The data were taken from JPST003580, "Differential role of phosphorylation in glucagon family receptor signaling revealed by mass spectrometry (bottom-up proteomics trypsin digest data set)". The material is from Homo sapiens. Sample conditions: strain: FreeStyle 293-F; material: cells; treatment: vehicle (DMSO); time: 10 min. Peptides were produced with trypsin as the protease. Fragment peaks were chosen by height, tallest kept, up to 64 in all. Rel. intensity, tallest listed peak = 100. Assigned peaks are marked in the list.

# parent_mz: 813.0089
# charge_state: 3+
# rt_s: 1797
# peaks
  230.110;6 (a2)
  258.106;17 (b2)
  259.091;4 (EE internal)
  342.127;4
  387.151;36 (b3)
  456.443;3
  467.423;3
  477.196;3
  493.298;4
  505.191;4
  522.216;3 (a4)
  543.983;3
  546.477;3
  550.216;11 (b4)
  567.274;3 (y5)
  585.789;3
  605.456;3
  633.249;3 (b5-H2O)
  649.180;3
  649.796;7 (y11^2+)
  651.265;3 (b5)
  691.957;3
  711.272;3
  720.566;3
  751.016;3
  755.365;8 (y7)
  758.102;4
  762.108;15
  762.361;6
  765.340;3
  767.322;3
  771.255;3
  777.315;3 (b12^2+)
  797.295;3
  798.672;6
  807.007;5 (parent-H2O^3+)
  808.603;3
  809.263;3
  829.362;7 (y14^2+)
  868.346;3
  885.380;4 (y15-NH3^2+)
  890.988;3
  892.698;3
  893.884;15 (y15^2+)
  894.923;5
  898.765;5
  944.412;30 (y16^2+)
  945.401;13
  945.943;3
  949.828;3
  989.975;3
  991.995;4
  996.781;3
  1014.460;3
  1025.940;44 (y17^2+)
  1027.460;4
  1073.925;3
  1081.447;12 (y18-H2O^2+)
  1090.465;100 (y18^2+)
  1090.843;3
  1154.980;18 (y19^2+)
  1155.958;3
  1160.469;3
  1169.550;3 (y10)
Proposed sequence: [+57.0215]-AEEYTEETEEREESTTGFDK
ID confidence: high, 85%
Alternative assignments: something else (very low, 15%)
Share of listed intensity explained: 68%
Cleavages seen: 11 of 19
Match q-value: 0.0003
From protein: Thyroid hormone receptor-associated protein 3 (THRAP3, Q9Y2W1)
Residues: 792-811
Stretches of unproven order: E7-E9, R11-E12, S14-T15, T16-K20